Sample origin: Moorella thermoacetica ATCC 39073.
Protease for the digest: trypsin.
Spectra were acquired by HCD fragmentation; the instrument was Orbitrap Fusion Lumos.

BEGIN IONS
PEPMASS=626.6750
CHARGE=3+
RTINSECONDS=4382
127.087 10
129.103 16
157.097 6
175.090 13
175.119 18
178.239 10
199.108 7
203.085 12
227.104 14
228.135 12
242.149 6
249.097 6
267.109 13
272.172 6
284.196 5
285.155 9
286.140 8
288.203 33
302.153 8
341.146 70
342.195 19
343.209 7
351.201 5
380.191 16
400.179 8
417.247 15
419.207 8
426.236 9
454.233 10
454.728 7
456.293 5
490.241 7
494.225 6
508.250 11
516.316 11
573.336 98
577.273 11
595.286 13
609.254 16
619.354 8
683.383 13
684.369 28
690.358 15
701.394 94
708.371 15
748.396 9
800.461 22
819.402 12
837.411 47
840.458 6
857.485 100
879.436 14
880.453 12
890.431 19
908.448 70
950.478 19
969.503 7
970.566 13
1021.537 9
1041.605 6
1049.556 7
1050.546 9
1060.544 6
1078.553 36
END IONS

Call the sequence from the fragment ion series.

The precursor, m/z 626.6750 with charge state 3+, has neutral mass 1877.003 Da.

Take water plus a proton (19.018) as the start and read the y series from the C-terminus:
y1 175.119: +156.101 = R
y2 288.203: +113.084 = L/I
y3 417.247: +129.044 = E
y4 516.316: +99.069 = V
y5 573.336: +57.020 = G
y6 701.394: +128.058 = Q
y7 800.461: +99.067 = V
y8 857.485: +57.024 = G
y9 970.566: +113.081 = L/I
y10 1041.605: +71.039 = A
MH+ - last y ion: 836.41 = residues left unassigned

We read the b series from the N-terminus, starting from a proton (1.007):
b2 267.109: +266.102 = maybe E + H; order not shown
b3 380.191: +113.082 = L/I
b4 508.250: +128.059 = Q
b5 595.286: +87.036 = S
b6 708.371: +113.085 = L/I
b7 837.411: +129.040 = E
b8 908.448: +71.037 = A
b9 1021.537: +113.089 = L/I
b10 1078.553: +57.016 = G

These singly charged ions give only part of the sequence: {266.102}LQSLEALGVQGVELR. Read L as L or I.

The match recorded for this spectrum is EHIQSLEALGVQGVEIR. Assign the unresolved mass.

EH accounts for the 266.102 gap (calc. 266.102).
Total: 1877.001 Da calculated, 1877.003 Da from the precursor.

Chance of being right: 99%
Assigned peaks: 175.119 is y(1), 288.203 is y(2), 417.247 is y(3), 516.316 is y(4), 573.336 is y(5), 701.394 is y(6), 351.201 is y(6)++, 800.461 is y(7), 857.485 is y(8), 970.566 is y(9), 1041.605 is y(10), 267.109 is b(2), 380.191 is b(3), 508.250 is b(4), 595.286 is b(5), 708.371 is b(6), 837.411 is b(7), 419.207 is b(7)++, 908.448 is b(8), 454.728 is b(8)++, 1021.537 is b(9), 1078.553 is b(10), 683.383 is y(6)-H2O, 684.369 is y(6)-NH3, 342.195 is y(6)-H2O++, 840.458 is y(8)-NH3, 249.097 is b(2)-H2O, 490.241 is b(4)-H2O, 577.273 is b(5)-H2O, 690.358 is b(6)-H2O, 819.402 is b(7)-H2O, 890.431 is b(8)-H2O, 1060.544 is b(10)-H2O, 880.453 is a(8), 129.103 is int. GV-CO, 157.097 is int. GV, 228.135 is int. VQ, 242.149 is int. IQ, 285.155 is int. GVQ, 286.140 is int. GVE
Likely co-fragmented peptide: AMVAMEYLAPR (2+), giving 203.085 is b(2), 272.172 is y(2), 302.153 is b(3), 343.209 is y(3), 456.293 is y(4), 619.354 is y(5), 748.396 is y(6), 879.436 is y(7), 950.478 is y(8)